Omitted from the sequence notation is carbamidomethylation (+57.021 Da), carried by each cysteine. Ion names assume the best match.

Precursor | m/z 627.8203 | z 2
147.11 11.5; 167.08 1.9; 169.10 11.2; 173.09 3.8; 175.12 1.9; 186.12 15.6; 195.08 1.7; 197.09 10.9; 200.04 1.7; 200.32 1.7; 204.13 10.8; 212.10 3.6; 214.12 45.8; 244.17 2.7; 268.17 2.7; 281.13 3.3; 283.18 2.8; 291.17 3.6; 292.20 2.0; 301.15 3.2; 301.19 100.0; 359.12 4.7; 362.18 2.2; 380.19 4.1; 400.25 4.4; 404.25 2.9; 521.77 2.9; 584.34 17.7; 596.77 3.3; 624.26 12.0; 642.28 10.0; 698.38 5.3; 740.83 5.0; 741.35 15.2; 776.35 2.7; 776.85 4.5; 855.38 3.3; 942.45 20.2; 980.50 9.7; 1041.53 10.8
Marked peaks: [(147.11, "y1"), (186.12, "a2"), (197.09, "b2-NH3"), (204.13, "y2"), (212.10, "internal NP"), (214.12, "b2"), (283.18, "y3-H2O"), (301.19, "y3"), (359.12, "internal DEN"), (400.25, "y4"), (584.34, "y6"), (698.38, "y7"), (855.38, "b8"), (942.45, "y9"), (1041.53, "y10")]
Putative IDs:
1) VNVDENPSVPGK - 99%
Molecular formula: C53H87N15O20
Calculated mass: 1253.6252 Da
Precursor error: +0.7 ppm
Intensity explained: 70%
Backbone bonds with an ion: 8 of 11
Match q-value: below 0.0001
Source protein: Thioredoxin (B9G79_06925, A0A1Z3N778)
Position in protein: 59-70

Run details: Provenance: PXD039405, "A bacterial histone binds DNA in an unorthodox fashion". Sample details: organism: Bdellovibrio bacteriovorus; material: cells; extract: whole cell extract; method: Q Exactive, HCD, 120 min gradient. Proteins were cut into peptides with trypsin. Peptide fragmentation: HCD.